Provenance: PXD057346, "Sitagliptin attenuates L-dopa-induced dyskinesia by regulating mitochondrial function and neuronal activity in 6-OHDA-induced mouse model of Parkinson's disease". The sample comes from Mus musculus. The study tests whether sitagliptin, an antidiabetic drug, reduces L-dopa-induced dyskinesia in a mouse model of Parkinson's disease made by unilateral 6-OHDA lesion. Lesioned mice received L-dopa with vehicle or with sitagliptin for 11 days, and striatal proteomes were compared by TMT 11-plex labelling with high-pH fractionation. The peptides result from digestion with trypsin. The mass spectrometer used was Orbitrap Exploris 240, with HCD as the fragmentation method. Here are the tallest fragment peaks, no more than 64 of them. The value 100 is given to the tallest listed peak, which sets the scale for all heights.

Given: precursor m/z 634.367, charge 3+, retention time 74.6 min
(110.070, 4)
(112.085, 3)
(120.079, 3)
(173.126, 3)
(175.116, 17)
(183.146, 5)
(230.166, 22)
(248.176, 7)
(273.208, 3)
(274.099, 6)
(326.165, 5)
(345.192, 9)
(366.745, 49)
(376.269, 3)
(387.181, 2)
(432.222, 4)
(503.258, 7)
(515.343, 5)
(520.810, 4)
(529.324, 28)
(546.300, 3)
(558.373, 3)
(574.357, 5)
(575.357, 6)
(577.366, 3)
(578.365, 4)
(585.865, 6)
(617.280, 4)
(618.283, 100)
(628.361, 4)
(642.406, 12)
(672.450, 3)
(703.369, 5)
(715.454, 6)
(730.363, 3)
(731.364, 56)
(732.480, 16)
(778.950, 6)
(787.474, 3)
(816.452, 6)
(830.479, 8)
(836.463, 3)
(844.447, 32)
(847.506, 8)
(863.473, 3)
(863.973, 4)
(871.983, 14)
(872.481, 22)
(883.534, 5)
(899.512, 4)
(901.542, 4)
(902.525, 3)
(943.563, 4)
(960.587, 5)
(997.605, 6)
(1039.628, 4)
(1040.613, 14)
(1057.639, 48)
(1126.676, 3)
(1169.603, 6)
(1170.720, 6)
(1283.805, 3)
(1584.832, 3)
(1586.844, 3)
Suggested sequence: (tmt)-DSADLLPLDSLK(tmt)R (secure, 99%)
Modifications: a TMT 6/10/11-plex tag on the N-terminus and a TMT 6/10/11-plex tag on K12
Elemental formula: C78[13C]8H147N19[15N]2O26
Calculated monoisotopic mass: 1900.1035 Da
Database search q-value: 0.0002
Observed mass: 1900.079 Da
Residues the ladder does not order: S10-K12
Peaks accounted for: 175.116 y(1) | 732.480 y(4) | 366.745 y(4)²⁺ | 847.506 y(5) | 960.587 y(6) | 1057.639 y(7) | 529.324 y(7)²⁺ | 1170.720 y(8) | 585.865 y(8)²⁺ | 1283.805 y(9) | 642.406 y(9)²⁺ | 778.950 y(12)²⁺ | 345.192 b(1) | 432.222 b(2) | 503.258 b(3) | 618.283 b(4) | 731.364 b(5) | 844.447 b(6) | 1169.603 b(9) | 515.343 y(2)-NH3 | 715.454 y(4)-NH3 | 830.479 y(5)-NH3 | 943.563 y(6)-NH3 | 1039.628 y(7)-H2O | 1040.613 y(7)-NH3 | 520.810 y(7)-NH3²⁺ | 703.369 a(5) | 816.452 a(6) | 628.361 precursor-H2O³⁺ | 274.099 internal-SAD | 326.165 internal-PLD | 387.181 internal-SADL | 558.373 internal-SLK(tmt) | 883.534 internal-PLDSLK(tmt) | 112.085 R-NH3 immonium | 230.166 cleaved tag